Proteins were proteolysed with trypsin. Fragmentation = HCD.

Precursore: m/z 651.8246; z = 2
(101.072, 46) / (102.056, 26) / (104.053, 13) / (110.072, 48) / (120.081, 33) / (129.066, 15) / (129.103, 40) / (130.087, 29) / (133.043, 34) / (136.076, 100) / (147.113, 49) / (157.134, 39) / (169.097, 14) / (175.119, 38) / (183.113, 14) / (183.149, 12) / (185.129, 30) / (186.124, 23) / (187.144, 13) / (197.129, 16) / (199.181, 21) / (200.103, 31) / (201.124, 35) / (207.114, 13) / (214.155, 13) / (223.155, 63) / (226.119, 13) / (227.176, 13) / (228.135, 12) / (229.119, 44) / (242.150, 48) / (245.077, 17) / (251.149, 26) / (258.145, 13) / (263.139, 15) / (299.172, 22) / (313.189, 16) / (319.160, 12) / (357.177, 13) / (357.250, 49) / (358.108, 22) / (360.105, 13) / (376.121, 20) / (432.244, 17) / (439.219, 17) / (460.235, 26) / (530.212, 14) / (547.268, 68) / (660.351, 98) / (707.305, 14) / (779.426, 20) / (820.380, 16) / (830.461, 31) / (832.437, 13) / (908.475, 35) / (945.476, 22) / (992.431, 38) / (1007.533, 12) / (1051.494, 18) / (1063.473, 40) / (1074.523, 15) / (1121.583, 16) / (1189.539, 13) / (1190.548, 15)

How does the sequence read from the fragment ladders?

The 2+ precursor at m/z 651.8246 corresponds to a neutral mass of 1301.635 Da.

y fragments, read from the C-terminus, starting with one water and one proton (19.018):
y1 175.119: +156.101 = R
y 460.235: +285.116 = an unread stretch
y 547.268: +87.033 = S
y 660.351: +113.083 = L/I
y 830.461: +170.110 = a gap, perhaps A + V, or G + L/I
y 945.476: +115.015 = D
y 1074.523: +129.047 = E
y 1189.539: +115.016 = D
Delta (MH+ - last y): 113.10 = L/I

b ions read from the N-terminal end; the starting point is a proton (1.007):
b2 229.119: +228.112 = a gap, perhaps D + L/I, or E + V, or M + P
b 530.212: +301.093 = a gap, perhaps D + W

Across the two ladders, b 530.212 to the complement of y 830.461: 57.02 = G
Across the two ladders, b 530.212 to the complement of y 660.351: 113.09 = L/I

Result: LDEDGLLS<285.116>R, incomplete where a mass is shown. L = Leu or Ile.

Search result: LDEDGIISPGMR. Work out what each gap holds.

285.116 = PGM (calculated 285.115)
Calculated mass 1301.629 Da; observed 1301.635 Da.

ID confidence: almost certain
Peak assignments: E immonium (102.056) | M immonium (104.053) | y1 (175.119) | a2 (201.124) | b2 (229.119) | int(DED) (360.105) | y4 (460.235) | b5 (530.212) | y5 (547.268) | y6 (660.351) | y8 (830.461) | y9 (945.476) | y10 (1074.523) | y11 (1189.539) | y11 isotope (1190.548)